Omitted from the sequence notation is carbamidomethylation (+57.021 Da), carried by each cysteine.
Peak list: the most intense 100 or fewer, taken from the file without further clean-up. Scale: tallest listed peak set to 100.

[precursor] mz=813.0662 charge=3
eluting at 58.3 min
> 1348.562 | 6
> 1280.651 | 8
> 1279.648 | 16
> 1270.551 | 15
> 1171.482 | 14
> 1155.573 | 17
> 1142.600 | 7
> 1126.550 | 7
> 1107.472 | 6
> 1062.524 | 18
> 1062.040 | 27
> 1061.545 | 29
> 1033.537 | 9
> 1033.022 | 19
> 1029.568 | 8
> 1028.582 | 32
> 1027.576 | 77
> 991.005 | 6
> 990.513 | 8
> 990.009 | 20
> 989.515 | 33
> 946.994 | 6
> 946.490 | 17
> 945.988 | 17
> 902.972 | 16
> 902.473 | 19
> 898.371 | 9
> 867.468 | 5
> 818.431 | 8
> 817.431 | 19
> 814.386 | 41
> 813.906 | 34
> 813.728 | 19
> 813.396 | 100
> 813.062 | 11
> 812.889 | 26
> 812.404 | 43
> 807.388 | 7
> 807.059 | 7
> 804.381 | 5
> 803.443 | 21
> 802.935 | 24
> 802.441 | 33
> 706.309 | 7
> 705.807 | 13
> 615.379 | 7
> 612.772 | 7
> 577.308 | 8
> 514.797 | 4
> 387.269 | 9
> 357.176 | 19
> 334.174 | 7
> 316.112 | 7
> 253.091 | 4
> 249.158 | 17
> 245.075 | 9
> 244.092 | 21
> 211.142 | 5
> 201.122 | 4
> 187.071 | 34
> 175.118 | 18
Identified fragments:
- 175.118: y1
- 387.269: y3
- 615.379: y5
- 817.431: y7
- 1027.576: y9
- 1142.600: y10
- 1279.648: y11
- 802.441: y14++
- 902.473: y16++
- 945.988: y17++
- 989.515: y18++
- 1033.022: y19++
- 1061.545: y20++
- 187.071: b2
- 316.112: b3
- 705.807: b14++
- 807.059: precursor-H2O+++
- 813.062: precursor+++
- 201.122: int(LS)
- 211.142: int(PL)
- 245.075: int(DE)
- 253.091: int(HD)
- 577.308: int(PVKHD)
- 706.309: b14++ iso1
- 807.388: precursor-H2O+++ iso1
- 818.431: y7 iso1
- 902.972: y16++ iso1
- 946.490: y17++ iso1
- 946.994: y17++ iso2
- 990.009: y18++ iso1
- 990.513: y18++ iso2
- 1028.582: y9 iso1
- 1062.040: y20++ iso1
- 1280.651: y11 iso1
Proposed peptide: ADEGSSSAEPVKHDPLSDIDVLR (99%)
PTMs: none
Intensity explained: 52%
Bonds covered: 14 of 22
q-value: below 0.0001
Protein match: Neurochondrin-like protein (103316962, A0A7M7M241)
Location: 441-463
Protein's organism: Nasonia vitripennis

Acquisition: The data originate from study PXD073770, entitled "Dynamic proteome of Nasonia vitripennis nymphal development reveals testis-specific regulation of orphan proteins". The sample is from Nasonia vitripennis. The peptides come from proteins digested with trypsin. MS instrument: Q Exactive HF.